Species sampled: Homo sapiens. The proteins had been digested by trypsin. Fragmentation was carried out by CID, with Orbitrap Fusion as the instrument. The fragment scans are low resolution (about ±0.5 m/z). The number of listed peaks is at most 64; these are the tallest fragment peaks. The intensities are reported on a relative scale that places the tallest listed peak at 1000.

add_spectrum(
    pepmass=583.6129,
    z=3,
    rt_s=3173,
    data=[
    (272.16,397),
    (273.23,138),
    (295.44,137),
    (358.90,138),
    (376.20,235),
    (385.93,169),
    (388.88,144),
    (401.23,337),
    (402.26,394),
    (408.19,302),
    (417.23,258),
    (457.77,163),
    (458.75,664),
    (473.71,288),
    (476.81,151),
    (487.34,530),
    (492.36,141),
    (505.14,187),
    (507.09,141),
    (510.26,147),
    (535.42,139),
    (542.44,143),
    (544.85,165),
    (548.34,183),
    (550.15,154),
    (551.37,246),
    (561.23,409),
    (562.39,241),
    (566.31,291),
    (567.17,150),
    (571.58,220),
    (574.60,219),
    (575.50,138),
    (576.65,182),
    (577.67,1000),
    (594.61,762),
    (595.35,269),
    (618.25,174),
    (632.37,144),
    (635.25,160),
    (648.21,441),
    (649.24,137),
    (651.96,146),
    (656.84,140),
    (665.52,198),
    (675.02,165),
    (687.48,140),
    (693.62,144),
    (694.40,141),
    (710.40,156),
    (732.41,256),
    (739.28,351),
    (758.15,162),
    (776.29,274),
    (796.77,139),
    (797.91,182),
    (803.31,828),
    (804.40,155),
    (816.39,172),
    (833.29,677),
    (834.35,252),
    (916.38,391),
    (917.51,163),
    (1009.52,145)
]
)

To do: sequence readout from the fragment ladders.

Precursor at m/z 583.6129 and 3+, hence neutral mass 1747.817 Da.

y series, C-terminal residue first, counted from water plus a proton (19.018):
y2 272.16: +253.14 = a gap (could be P + R, in either order)
y3 401.23: +129.07 = E
y4 561.23: +160.00 = C(+57.02)
y5 648.21: +86.98 = S
y6 776.29: +128.08 = Q
y7 833.29: +57.00 = G
Between the last y ion and the whole peptide (MH+): 915.53 = residues left unassigned

b ladder (N-terminus first), start = proton (1.007):
b2 505.14: +504.13 = a gap (could be C(+57.02) + D, or F + Q, or M(+15.99) + Q, after taking off the terminal +229.16, in either order)
b3 618.25: +113.11 = L/I
b ion 732.41: +114.16 = perhaps N, or G + G
b ion 803.31: +70.90 = A
b ion 916.38: +113.07 = L/I

Combined: <gap 504.13>L<gap 114.16>ALGQSC(+57.02)E<gap 253.14>. These steps give only the mass of each gap. Read L as L or I.

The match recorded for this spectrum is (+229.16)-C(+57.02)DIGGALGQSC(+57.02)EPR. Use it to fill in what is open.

Gap 504.13 -> (+229.16)-C(+57.02)D (504.221)
Gap 114.16 -> GG (114.043)
Gap 253.14 -> PR (253.154)
Calculated mass 1747.818 Da; observed 1747.817 Da.

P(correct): 99%
Ion assignments: y2 at 272.16 | y3 at 401.23 | b6^2+ at 402.26 | y7^2+ at 417.23 | b7^2+ at 458.75 | y8^2+ at 473.71 | b8^2+ at 487.34 | b2 at 505.14 | b9^2+ at 551.37 | y4 at 561.23 | y11^2+ at 566.31 | p-H2O^3+ at 577.67 | b10^2+ at 594.61 | b3 at 618.25 | y5 at 648.21 | y5 isotope at 649.24 | b11^2+ at 675.02 | b5 at 732.41 | b12^2+ at 739.28 | y6 at 776.29 | b6 at 803.31 | b6 isotope at 804.40 | y7 at 833.29 | y7 isotope at 834.35 | b7 at 916.38 | b7 isotope at 917.51